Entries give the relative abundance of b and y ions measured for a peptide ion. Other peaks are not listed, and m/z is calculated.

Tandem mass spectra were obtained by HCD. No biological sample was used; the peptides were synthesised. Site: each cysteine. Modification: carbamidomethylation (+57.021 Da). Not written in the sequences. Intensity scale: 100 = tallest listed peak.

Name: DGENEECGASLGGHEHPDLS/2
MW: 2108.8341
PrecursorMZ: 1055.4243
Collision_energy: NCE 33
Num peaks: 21
110.071 7 Imm-H
173.056 17 b2
219.134 8 y2
302.098 46 b3
416.141 33 b4
431.214 77 y4
545.184 48 b5
568.273 42 y5
674.226 22 b6
697.315 10 y6
718.815 8 y14++
834.374 17 y7
891.396 30 y8
904.879 10 y17++
946.361 16 b18++
948.417 100 y9
1061.501 38 y10
1148.533 72 y11
1219.570 22 y12
1276.592 46 y13
1436.622 27 y14

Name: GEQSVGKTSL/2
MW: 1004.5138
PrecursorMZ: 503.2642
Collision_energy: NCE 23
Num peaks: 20
132.102 15 y1
187.071 29 b2
219.134 15 y2
302.687 3 y6++
315.130 26 b3
320.182 7 y3
402.162 15 b4
410.232 52 y8++
437.717 5 b9++
448.277 6 y4
474.753 2 y9++
501.230 13 b5
505.298 100 y5
558.252 3 b6
604.366 27 y6
686.347 4 b7
691.398 58 y7
787.394 12 b8
819.457 13 y8
874.427 13 b9

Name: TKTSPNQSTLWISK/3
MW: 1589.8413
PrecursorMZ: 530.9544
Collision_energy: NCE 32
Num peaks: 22
147.113 64 y1
230.150 57 b2
234.145 98 y2
258.145 13 b5++
315.166 35 b6++
331.198 11 b3
347.229 64 y3
379.196 13 b7++
418.230 39 b4
422.712 4 b8++
515.282 15 b5
533.308 94 y4
587.317 21 y10++
622.817 4 b11++
629.325 34 b6
630.833 5 y11++
646.392 62 y5
745.404 3 y13++
747.440 62 y6
757.384 11 b7
834.472 100 y7
962.531 15 y8

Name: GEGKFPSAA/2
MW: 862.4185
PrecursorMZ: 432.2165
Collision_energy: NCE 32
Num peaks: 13
161.092 59 y2
187.071 68 b2
244.093 4 b3
248.124 27 y3
308.658 3 b6++
345.177 100 y4
372.188 20 b4
492.245 32 y5
519.256 58 b5
620.340 4 y6
677.362 87 y7
703.341 30 b7
774.378 25 b8

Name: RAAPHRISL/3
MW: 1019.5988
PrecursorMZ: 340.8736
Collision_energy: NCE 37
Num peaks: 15
110.071 40 Imm-H
132.102 10 y1
219.134 6 y2
228.146 44 b2
267.151 7 b5++
299.183 100 b3
313.193 3 y5++
345.201 14 b6++
361.719 1 y6++
396.235 21 b4
397.238 4 y7++
488.319 17 y4
533.294 12 b5
625.378 26 y5
722.431 3 y6

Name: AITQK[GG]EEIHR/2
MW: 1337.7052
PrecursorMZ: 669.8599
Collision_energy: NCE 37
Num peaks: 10
175.119 74 y1
185.128 34 b2
312.178 50 y2
425.262 31 y3
554.305 35 y4
577.799 23 y8++
683.347 98 y5
925.485 100 y6
1053.544 32 y7
1154.591 91 y8

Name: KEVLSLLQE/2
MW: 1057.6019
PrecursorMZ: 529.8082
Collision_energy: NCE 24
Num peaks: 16
148.060 63 y1
258.145 4 b2
276.119 67 y2
335.710 3 b6++
357.213 18 b3
389.203 20 y3
392.252 32 b7++
456.282 17 b8++
470.297 37 b4
502.287 9 y4
557.329 18 b5
589.319 16 y5
670.413 88 b6
702.403 7 y6
783.497 100 b7
911.556 53 b8

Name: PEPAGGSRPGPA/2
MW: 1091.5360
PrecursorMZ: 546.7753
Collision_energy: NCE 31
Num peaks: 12
187.108 1 y2
227.103 29 b2
341.182 3 y4
385.201 3 y9++
395.193 1 b4
433.728 100 y10++
584.315 2 y6
641.337 5 y7
698.358 28 y8
769.395 19 y9
866.448 64 y10
995.490 2 y11

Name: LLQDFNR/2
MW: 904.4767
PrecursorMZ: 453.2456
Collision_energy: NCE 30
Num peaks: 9
175.119 17 y1
227.175 16 b2
289.162 5 y2
340.162 3 y5++
396.704 5 y6++
436.230 23 y3
551.257 36 y4
679.316 100 y5
792.400 24 y6

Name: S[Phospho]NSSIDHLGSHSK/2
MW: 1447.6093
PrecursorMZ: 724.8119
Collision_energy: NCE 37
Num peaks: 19
147.113 23 y1
234.145 100 y2
282.049 15 b2
369.081 5 b3
371.204 34 y3
383.204 13 y7++
440.717 9 y8++
458.236 21 y4
515.257 96 y5
540.775 13 y10++
584.291 19 y11++
628.341 67 y6
641.313 7 y12++
765.400 75 y7
821.283 3 b7
880.427 84 y8
993.511 29 y9
1080.543 38 y10
1167.575 12 y11

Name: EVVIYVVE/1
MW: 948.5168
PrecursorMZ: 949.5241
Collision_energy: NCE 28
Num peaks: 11
148.060 2 y1
229.118 22 b2
247.129 21 y2
328.187 83 b3
346.197 4 y3
441.271 62 b4
509.261 10 y4
604.334 100 b5
622.345 3 y5
703.403 53 b6
802.471 7 b7

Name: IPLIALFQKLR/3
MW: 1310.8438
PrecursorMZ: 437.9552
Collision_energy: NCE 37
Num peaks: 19
175.119 25 y1
211.144 70 b2
288.203 16 y2
324.228 21 b3
346.216 16 y5++
402.758 15 y6++
416.298 35 y3
437.312 1 b4
438.277 27 y7++
494.819 17 y8++
508.349 11 b5
544.357 45 y4
551.361 6 y9++
599.887 1 y10++
691.425 70 y5
804.509 45 y6
875.546 100 y7
988.630 36 y8
1101.714 10 y9

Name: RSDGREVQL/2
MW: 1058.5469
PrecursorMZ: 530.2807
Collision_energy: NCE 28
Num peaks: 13
132.102 8 y1
244.140 11 b2
260.160 14 y2
286.649 11 b5++
351.170 32 b6++
359.167 100 b3
400.704 22 b7++
464.733 58 b8++
572.290 4 b5
701.394 96 y6
800.401 3 b7
816.421 12 y7
903.453 22 y8